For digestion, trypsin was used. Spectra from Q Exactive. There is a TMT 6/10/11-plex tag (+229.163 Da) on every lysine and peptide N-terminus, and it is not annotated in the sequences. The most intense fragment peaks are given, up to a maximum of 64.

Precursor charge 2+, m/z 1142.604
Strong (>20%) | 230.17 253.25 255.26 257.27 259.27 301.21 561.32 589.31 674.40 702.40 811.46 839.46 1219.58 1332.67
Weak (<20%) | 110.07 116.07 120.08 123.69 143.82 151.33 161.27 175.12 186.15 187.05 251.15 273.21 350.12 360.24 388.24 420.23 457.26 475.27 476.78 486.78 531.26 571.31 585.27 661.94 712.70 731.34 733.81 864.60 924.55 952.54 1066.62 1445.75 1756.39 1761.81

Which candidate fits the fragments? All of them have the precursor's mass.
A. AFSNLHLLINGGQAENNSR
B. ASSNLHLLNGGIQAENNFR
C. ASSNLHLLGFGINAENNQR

The peptide is ASSNLHLLGFGINAENNQR (C). Matched b and y ions: 2 for A, 11 for B and 13 for C.

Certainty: near certain, 99%
Ions assigned: 589.31 -> b4 | 839.46 -> b6 | 702.40 -> b5 | 230.17 -> cleaved tag | 301.21 -> b1 | 1219.58 -> y11 | 811.46 -> a6 | 674.40 -> a5 | 1332.67 -> y12 | 561.32 -> a4 | 175.12 -> y1 | 110.07 -> imm H | 952.54 -> b7 | 1445.75 -> y13 | 531.26 -> y4 | 388.24 -> b2 | 475.27 -> b3 | 273.21 -> a1 | 251.15 -> internal-LH | 924.55 -> a7 | 731.34 -> y6 | 360.24 -> a2 | 571.31 -> b4-H2O | 457.26 -> b3-H2O | 120.08 -> imm F